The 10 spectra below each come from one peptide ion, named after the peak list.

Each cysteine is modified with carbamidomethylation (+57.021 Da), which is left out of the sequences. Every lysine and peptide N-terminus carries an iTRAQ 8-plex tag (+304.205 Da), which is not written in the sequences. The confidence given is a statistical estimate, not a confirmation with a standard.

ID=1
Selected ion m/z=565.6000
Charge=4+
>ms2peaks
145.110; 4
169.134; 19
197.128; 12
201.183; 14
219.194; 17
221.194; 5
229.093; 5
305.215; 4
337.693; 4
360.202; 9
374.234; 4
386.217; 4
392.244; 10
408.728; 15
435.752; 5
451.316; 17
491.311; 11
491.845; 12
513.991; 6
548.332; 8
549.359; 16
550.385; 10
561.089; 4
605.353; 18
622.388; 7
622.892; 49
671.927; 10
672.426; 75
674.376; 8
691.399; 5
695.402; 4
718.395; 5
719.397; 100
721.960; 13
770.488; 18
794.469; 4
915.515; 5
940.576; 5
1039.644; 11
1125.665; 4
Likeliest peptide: SVGGNPVVFDKVK with an M+1 precursor (prob. 99%)
Chemical formula: C82[13C]21H172N25[15N]3O27
Annotation:
169.134 → int. PV-CO
197.128 → int. PV
229.093 → int. GGN
305.215 → cleaved tag
392.244 → b1
451.316 → y1
491.311 → b2
491.845 → y3^2
513.991 → y8^3
548.332 → b3
549.359 → y4^2
550.385 → y2
561.089 → precursor-NH3^4
605.353 → b4
622.892 → y5^2
672.426 → y6^2
691.399 → a5
695.402 → int. FDK
719.397 → b5
721.960 → y7^2
770.488 → y8^2
794.469 → int. VFDK
915.515 → b7

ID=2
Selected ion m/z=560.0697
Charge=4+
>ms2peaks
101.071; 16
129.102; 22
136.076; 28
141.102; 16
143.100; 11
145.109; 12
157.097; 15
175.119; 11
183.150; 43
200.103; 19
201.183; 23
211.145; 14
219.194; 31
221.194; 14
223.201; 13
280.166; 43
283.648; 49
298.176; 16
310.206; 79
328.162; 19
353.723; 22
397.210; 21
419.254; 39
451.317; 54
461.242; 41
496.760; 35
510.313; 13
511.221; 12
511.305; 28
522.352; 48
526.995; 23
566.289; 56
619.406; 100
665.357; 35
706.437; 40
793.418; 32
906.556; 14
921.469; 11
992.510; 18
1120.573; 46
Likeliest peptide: NM(+15.99)VQQAQPISLSPAK with an M+1 precursor (prob. 99%)
Chemical formula: C83[13C]14H166N26[15N]2O29S
Annotation:
101.071 → immonium Q
183.150 → int. PI-CO
200.103 → int. QA
211.145 → int. PI
280.166 → int. PIS-H2O
298.176 → int. PIS
310.206 → y3^2
328.162 → int. QQA
353.723 → y4^2
419.254 → b1
451.317 → y1
522.352 → y2
566.289 → b2
619.406 → y3
665.357 → b3
706.437 → y4
793.418 → b4
906.556 → y6
921.469 → b5
992.510 → b6
1120.573 → b7

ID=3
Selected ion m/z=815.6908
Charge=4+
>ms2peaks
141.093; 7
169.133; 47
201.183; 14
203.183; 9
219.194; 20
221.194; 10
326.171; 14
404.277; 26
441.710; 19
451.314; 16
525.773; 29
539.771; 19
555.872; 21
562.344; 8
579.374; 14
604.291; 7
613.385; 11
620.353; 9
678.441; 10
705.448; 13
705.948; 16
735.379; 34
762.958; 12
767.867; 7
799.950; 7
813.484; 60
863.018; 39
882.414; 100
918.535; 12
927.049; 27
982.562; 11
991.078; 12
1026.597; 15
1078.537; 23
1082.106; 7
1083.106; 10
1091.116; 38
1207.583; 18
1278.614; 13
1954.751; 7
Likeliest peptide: VSEDM(+15.99)PVEAQQVTDALDKVQK with an M+1 precursor (prob. 99%)
Chemical formula: C119[13C]21H236N35[15N]3O47S
Annotation:
326.171 → int. PVE
404.277 → b1
451.314 → y1
555.872 → y4^2
562.344 → y2-NH3
579.374 → y2
613.385 → y5^2
620.353 → b3
678.441 → y3
705.448 → y7^2
705.948 → y7^2 iso1
735.379 → b4
762.958 → y8^2
813.484 → y9^2
863.018 → y10^2
882.414 → b5
918.535 → y11-NH3^2
927.049 → y11^2
982.562 → y12-NH3^2
991.078 → y12^2
1026.597 → y13^2
1078.537 → b7
1082.106 → y14-H2O^2
1091.116 → y14^2
1207.583 → b8
1278.614 → b9

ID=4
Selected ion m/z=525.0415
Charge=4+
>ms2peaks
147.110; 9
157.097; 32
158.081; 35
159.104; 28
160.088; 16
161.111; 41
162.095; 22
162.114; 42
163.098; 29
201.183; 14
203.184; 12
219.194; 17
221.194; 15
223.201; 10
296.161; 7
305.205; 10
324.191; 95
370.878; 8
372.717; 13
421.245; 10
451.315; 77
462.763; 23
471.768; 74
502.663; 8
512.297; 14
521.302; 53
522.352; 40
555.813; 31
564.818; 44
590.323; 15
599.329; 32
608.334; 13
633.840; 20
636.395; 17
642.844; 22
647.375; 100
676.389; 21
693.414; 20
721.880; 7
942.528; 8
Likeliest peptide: RADPPTVSSSTGNAK with an M+1 precursor (prob. 99%)
Chemical formula: C74[13C]14H150N26[15N]2O30
Annotation:
296.161 → int. PPT
324.191 → b3^2
372.717 → b4^2
421.245 → b5^2
451.315 → y1
462.763 → b6-H2O^2
471.768 → b6^2
512.297 → b7-H2O^2
521.302 → b7^2
522.352 → y2
555.813 → b8-H2O^2
564.818 → b8^2
599.329 → b9-H2O^2
608.334 → b9^2
636.395 → y3
642.844 → b10-H2O^2
647.375 → b3
676.389 → y4-NH3
693.414 → y4
721.880 → b12-H2O^2
942.528 → b6

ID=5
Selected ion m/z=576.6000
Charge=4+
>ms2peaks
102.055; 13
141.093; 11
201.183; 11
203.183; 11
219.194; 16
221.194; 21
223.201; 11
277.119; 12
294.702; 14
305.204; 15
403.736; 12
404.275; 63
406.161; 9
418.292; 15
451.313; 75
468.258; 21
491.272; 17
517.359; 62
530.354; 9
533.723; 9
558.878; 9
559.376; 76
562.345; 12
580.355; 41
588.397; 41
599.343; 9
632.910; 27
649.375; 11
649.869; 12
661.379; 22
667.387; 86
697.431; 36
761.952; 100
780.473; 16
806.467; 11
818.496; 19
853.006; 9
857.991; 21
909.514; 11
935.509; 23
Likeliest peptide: VIAPKFEELSEK with an M+1 precursor (prob. 99%)
Chemical formula: C85[13C]21H176N23[15N]3O29
Annotation:
102.055 → immonium E
277.119 → int. FE
404.275 → b1
406.161 → int. FEE
451.313 → y1
517.359 → b2
530.354 → int. PK
559.376 → b5^2
562.345 → y2-H2O
580.355 → y2
588.397 → b3
632.910 → b6^2
649.375 → y3-H2O
667.387 → y3
697.431 → b7^2
761.952 → b8^2
780.473 → y4
806.467 → int. PKFE
818.496 → b9^2
853.006 → b10-H2O^2
857.991 → y9^2
909.514 → y5
935.509 → int. PKFEE

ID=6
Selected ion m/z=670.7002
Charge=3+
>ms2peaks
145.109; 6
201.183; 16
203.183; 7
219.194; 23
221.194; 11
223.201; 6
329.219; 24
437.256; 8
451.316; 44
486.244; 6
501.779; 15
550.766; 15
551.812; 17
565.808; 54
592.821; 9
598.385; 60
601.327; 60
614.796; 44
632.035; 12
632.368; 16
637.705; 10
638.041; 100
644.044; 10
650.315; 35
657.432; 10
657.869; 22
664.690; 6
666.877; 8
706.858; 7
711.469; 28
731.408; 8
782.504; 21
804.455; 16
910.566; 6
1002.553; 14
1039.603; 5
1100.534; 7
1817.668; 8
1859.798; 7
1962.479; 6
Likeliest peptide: RLT(+79.97)SEEQALFK (prob. 95%)
Chemical formula: C72[13C]14H145N22[15N]2O28P
Annotation:
329.219 → b3-H3PO4^2
437.256 → b5-H3PO4^2
451.316 → y1
486.244 → b5^2
501.779 → b6-H3PO4^2
550.766 → b6^2
565.808 → b7-H3PO4^2
598.385 → y2
601.327 → b8-H3PO4^2
614.796 → b7^2
638.041 → precursor-H3PO4^3
650.315 → b8^2
657.432 → b3-H3PO4
657.869 → b9-H3PO4^2
664.690 → precursor-H2O^3
706.858 → b9^2
711.469 → y3
731.408 → b10-H3PO4^2
782.504 → y4
910.566 → y5
1002.553 → b6-H3PO4
1039.603 → y6
1100.534 → b6

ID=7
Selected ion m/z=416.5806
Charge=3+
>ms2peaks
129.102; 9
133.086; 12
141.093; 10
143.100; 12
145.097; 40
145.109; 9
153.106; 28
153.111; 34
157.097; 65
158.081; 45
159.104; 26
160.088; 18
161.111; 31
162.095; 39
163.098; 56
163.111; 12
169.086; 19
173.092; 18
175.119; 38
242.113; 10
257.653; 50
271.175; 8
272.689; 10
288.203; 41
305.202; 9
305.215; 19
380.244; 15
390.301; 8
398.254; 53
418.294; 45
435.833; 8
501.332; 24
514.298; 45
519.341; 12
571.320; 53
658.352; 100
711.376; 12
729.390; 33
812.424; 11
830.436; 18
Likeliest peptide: ITASGPELR (prob. 99%)
Chemical formula: C47[13C]7H94N15[15N]O17
Annotation:
145.097 → int. TA-CO
173.092 → int. TA
175.119 → y1
242.113 → int. SGP
257.653 → y4^2
271.175 → y2-NH3
288.203 → y2
305.215 → cleaved tag
390.301 → a1
418.294 → b1
501.332 → b2-H2O
514.298 → y4
519.341 → b2
571.320 → y5
658.352 → y6
711.376 → y7-H2O
729.390 → y7
812.424 → y8-H2O
830.436 → y8

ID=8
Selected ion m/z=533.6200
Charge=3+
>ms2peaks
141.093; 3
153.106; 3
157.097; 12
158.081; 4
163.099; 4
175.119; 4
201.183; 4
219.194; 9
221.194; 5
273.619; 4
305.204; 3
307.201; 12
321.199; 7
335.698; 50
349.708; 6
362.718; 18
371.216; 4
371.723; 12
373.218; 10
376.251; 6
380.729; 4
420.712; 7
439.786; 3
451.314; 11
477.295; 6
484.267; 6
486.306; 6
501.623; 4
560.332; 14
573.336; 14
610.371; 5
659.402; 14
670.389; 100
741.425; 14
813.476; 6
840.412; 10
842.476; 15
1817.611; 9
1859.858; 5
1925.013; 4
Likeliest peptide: ATT(+79.97)VTAPSLPTR (prob. 95%)
Chemical formula: C59[13C]7H116N18[15N]O24P
Annotation:
175.119 → y1
335.698 → y6^2
371.216 → y7^2
373.218 → y3
376.251 → b1
477.295 → b2
486.306 → y4
560.332 → b3-H3PO4
573.336 → y5
659.402 → b4-H3PO4
670.389 → y6
741.425 → y7
840.412 → b5-H2O
842.476 → y8

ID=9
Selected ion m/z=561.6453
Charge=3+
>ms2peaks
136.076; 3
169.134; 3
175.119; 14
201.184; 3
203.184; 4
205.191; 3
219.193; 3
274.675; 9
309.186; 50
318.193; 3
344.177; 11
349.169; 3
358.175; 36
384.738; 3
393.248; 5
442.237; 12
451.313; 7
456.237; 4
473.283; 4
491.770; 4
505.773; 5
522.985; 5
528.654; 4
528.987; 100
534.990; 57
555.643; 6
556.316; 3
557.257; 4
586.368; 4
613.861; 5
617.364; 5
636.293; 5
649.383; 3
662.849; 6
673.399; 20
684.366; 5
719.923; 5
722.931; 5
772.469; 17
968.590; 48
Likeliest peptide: SRS(+79.97)PVVSLNAIR (prob. 98%)
Chemical formula: C62[13C]7H124N22[15N]O23P
Annotation:
175.119 → y1
274.675 → b2^2
309.186 → b3-H3PO4^2
349.169 → b3-H2O^2
358.175 → b3^2
456.237 → b5^2
473.283 → y4
505.773 → b6^2
528.987 → precursor-H3PO4^3
555.643 → precursor-H2O^3
586.368 → y5
613.861 → b9-H3PO4^2
617.364 → b3-H3PO4
649.383 → b10-H3PO4^2
662.849 → b9^2
673.399 → y6
772.469 → y7
968.590 → y9

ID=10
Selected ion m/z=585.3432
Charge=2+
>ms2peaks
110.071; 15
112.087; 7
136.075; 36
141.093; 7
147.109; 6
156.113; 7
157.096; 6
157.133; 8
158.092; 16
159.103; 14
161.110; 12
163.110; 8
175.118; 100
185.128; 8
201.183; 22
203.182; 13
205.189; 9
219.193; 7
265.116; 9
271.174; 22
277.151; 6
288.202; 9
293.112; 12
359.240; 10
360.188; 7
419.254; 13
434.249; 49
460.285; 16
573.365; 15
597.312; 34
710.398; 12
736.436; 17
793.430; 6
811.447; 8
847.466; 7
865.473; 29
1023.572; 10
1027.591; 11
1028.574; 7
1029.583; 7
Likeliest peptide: EYITAIR (prob. 99%)
Chemical formula: C46[13C]7H88N13[15N]O15
Annotation:
112.087 → immonium R-NH3
136.075 → immonium Y
157.133 → int. AI-CO
158.092 → y1-NH3
175.118 → y1
185.128 → int. AI
271.174 → y2-NH3
277.151 → int. YI
288.202 → y2
359.240 → y3
434.249 → b1
460.285 → y4
573.365 → y5
597.312 → b2
710.398 → b3
736.436 → y6
793.430 → b4-H2O
811.447 → b4

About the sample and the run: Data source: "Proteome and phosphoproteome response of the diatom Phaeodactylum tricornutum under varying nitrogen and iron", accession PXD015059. The sample analysed here came from Phaeodactylum tricornutum. Data were collected on LTQ Orbitrap Velos.